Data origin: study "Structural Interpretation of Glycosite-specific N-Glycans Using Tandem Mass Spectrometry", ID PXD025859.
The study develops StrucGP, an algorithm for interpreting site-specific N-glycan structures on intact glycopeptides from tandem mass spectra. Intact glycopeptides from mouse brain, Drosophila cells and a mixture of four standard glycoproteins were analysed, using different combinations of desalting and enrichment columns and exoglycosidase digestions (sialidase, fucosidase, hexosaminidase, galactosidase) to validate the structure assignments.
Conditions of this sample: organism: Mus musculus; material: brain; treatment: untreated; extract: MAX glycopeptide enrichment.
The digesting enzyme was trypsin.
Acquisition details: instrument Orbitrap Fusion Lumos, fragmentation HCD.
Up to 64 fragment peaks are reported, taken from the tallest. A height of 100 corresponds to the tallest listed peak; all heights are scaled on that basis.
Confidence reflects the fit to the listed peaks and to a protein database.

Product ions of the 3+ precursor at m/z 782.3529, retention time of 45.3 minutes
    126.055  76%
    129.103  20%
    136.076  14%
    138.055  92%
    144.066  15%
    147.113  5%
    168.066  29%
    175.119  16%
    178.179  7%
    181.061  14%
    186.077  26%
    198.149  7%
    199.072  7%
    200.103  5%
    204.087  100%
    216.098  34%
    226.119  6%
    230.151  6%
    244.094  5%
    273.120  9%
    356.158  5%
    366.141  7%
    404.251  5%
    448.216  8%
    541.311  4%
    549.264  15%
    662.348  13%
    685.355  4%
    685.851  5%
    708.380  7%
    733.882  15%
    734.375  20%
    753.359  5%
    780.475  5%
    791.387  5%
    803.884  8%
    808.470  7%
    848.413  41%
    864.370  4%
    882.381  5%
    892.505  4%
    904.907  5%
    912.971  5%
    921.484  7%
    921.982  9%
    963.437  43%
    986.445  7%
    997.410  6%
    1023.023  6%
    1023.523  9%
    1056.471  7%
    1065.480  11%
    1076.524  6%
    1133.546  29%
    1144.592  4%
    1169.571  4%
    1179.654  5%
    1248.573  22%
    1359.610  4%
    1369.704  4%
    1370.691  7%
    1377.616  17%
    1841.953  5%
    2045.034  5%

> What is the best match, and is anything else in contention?
SQGTYSDTKEN[Deamidated]GIN[Deamidated]GELTSADR
Conf.: confident
Alternatives: -

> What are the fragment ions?
- Y immonium, 136.076
- y1, 175.119
- b2-NH3, 199.072
- b2, 216.098
- b3, 273.120
- b4-H2O, 356.158
- y4, 448.216
- y5, 549.264
- y6, 662.348
- y14++, 753.359
- y7, 791.387
- y15++, 803.884
- y8, 848.413
- y17++, 904.907
- y9, 963.437
- y18++, 986.445
- y20-H2O++, 1056.471
- y20++, 1065.480
- y10, 1076.524
- y11, 1133.546
- y12, 1248.573
- y13-H2O, 1359.610
- y13, 1377.616

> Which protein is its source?
Microtubule-associated protein 2 (Map2, P20357, Mus musculus), residues 63 to 84.

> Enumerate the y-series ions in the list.
y1, y4, y5, y6, y7, y8, y9, y10, y11, y12, y13, y14, y15, y17, y18 and y20.